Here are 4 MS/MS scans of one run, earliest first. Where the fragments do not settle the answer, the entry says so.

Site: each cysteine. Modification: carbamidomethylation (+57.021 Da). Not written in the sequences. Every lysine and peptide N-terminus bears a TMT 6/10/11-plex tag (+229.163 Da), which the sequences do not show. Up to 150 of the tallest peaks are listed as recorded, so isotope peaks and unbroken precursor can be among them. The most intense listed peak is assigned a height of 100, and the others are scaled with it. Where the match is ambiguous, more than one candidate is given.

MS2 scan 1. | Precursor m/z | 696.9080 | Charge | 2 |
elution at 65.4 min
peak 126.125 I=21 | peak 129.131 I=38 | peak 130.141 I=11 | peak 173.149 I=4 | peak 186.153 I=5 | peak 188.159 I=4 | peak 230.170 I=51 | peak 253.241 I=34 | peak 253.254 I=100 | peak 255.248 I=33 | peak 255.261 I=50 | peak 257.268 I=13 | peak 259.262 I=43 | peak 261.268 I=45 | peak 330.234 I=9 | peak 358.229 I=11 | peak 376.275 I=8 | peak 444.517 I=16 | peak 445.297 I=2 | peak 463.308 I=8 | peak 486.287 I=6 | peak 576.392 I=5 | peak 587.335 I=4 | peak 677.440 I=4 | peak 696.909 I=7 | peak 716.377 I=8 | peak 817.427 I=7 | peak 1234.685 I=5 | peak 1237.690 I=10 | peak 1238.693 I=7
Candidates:
* QQTETLSK	strong
Peak assignments:
- y1, 376.275
- y2, 463.308
- y3, 576.392
- y4, 677.440
- b1, 358.229
- b2, 486.287
- b3, 587.335
- b4, 716.377
- b5, 817.427
- y2-H2O, 445.297
- a1, 330.234
- precursor 2+, 696.909
- whole tag, 230.170
- reporter ion, 126.125
- reporter ion, 129.131
- reporter ion, 130.141

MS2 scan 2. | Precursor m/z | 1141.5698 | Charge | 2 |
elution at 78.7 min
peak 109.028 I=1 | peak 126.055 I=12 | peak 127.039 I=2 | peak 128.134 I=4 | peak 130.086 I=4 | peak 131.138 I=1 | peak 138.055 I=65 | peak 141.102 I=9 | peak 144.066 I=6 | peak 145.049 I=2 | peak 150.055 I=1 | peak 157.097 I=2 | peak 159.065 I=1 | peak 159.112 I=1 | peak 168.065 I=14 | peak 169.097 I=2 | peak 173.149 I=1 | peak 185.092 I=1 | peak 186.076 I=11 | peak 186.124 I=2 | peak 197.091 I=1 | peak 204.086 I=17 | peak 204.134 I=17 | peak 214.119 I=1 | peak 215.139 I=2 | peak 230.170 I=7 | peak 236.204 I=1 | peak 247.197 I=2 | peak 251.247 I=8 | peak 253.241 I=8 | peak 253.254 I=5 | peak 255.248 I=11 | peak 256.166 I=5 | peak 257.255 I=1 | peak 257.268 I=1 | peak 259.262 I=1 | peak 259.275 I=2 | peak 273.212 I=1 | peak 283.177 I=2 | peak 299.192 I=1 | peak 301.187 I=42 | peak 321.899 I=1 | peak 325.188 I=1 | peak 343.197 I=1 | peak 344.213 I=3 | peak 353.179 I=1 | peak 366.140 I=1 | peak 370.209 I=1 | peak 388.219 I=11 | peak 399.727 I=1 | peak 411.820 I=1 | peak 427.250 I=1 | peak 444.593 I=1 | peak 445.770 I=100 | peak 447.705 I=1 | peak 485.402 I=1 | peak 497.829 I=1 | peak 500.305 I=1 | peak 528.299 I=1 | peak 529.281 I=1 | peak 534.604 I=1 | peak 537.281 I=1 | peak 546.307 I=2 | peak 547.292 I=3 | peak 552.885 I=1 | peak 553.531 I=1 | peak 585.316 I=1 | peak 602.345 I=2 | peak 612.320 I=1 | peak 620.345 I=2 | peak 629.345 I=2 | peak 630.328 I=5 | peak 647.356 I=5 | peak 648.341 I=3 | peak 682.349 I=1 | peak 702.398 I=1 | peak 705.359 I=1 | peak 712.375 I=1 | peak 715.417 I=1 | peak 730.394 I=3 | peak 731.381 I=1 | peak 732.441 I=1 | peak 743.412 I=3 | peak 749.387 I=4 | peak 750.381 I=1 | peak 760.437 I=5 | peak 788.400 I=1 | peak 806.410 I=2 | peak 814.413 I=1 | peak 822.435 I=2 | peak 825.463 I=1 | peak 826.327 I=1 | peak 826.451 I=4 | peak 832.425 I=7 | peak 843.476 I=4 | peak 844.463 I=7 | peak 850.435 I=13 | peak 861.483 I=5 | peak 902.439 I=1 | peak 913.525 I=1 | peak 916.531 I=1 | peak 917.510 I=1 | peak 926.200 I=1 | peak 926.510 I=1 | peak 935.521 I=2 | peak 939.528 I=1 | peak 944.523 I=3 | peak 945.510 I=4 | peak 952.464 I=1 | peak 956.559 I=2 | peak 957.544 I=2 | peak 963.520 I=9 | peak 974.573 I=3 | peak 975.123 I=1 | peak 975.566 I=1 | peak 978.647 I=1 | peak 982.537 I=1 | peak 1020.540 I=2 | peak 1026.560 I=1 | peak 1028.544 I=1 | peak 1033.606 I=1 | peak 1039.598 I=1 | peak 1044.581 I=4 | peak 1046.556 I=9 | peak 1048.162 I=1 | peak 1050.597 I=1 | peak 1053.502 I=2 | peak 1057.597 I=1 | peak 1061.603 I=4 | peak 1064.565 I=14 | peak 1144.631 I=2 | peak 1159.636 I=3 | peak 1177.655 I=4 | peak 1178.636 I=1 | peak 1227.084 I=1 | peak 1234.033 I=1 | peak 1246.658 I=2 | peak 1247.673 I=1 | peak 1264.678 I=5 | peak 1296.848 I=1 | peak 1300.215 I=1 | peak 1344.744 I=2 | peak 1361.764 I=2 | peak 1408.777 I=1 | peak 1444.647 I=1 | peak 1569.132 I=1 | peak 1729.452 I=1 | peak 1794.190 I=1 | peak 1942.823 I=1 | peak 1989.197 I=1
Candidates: unassigned

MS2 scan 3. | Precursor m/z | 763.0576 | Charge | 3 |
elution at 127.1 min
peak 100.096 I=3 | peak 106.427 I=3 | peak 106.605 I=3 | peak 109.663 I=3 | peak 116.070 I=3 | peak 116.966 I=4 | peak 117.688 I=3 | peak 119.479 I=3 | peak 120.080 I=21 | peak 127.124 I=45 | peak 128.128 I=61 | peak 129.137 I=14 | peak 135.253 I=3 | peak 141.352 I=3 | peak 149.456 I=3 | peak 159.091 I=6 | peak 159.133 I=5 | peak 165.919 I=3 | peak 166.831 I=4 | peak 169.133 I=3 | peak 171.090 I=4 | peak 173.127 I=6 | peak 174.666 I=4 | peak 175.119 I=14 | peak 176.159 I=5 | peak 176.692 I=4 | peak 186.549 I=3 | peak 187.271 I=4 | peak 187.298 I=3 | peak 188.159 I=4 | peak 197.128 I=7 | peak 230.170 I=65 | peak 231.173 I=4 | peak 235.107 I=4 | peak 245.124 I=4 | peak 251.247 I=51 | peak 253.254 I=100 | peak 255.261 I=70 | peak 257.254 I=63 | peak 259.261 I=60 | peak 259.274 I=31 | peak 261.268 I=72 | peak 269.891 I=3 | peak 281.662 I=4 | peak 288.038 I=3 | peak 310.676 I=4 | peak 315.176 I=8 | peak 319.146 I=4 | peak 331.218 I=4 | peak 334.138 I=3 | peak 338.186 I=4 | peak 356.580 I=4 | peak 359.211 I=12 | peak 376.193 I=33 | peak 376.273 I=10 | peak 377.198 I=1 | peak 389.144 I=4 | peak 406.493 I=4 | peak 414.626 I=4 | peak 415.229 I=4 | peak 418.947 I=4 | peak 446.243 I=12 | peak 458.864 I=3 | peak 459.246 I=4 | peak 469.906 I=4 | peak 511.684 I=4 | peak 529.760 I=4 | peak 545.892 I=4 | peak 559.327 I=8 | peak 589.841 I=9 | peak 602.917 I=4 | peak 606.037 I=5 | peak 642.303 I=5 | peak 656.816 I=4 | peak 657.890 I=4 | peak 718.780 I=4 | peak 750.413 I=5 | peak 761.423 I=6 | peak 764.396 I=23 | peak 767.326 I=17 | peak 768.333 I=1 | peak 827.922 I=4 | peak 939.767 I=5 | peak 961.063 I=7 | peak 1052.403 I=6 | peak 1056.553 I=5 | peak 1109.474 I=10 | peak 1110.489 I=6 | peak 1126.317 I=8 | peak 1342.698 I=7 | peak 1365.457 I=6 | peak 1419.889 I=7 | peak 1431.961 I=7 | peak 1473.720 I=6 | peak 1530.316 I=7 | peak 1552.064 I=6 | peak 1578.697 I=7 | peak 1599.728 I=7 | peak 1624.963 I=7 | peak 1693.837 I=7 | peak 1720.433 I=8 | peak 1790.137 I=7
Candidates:
* ESIFKDNLDEFDNSR	moderate
Peak assignments:
- y1, 175.119
- y3, 376.193
- y6, 767.326
- y9, 1109.474
- b1, 359.211
- b2, 446.243
- b3, 559.327
- b6 2+, 589.841
- y2-NH3, 245.124
- a1, 331.218
- Imm-F, 120.080
- whole tag, 230.170
- reporter ion, 127.124
- reporter ion, 128.128
- reporter ion, 129.137
- whole tag isotope, 231.173
- y3 isotope, 377.198
- y6 isotope, 768.333

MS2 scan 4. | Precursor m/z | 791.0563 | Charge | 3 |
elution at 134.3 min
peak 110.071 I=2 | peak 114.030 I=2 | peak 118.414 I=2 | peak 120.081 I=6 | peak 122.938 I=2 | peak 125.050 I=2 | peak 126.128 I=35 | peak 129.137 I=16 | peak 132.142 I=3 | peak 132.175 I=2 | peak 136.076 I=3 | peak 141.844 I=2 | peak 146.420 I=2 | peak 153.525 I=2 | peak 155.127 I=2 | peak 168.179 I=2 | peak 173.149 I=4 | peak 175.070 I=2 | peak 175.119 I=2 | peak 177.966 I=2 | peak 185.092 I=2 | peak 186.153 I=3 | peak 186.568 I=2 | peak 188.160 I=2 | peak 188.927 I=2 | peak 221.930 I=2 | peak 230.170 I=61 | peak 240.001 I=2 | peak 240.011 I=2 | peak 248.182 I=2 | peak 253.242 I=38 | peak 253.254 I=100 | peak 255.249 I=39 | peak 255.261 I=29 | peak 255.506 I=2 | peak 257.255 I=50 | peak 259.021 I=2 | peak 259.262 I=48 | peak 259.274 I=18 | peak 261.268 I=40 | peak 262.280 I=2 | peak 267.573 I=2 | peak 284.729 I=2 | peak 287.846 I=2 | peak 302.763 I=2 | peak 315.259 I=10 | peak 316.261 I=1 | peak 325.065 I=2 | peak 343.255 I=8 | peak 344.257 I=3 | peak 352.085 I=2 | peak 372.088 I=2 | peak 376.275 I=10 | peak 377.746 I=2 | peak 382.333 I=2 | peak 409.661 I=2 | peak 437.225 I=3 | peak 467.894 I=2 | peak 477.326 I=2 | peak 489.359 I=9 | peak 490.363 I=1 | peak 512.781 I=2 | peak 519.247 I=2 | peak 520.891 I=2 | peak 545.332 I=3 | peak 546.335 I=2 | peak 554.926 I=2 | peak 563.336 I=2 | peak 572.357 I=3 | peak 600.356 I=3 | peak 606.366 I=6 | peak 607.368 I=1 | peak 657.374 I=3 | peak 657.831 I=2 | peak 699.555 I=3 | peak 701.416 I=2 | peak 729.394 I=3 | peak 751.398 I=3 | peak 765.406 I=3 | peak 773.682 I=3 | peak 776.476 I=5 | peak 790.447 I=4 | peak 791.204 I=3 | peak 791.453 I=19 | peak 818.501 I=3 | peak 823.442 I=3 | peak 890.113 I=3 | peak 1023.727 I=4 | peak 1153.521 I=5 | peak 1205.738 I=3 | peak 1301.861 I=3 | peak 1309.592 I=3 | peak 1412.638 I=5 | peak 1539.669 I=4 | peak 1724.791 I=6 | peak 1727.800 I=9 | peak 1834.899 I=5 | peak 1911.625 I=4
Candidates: no reliable match

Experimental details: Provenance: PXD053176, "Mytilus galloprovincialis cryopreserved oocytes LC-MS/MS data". Origin (species): Mytilus galloprovincialis. Conditions of this sample: material: oocytes; multiplexed conditions: seawater control, DMSO 1.5 M, ethylene glycol 1.5 M, each cryoprotectant with flash freezing or monitored slow freezing; fraction: 3. Protease used: trypsin. MS/MS acquired on LTQ Orbitrap Elite.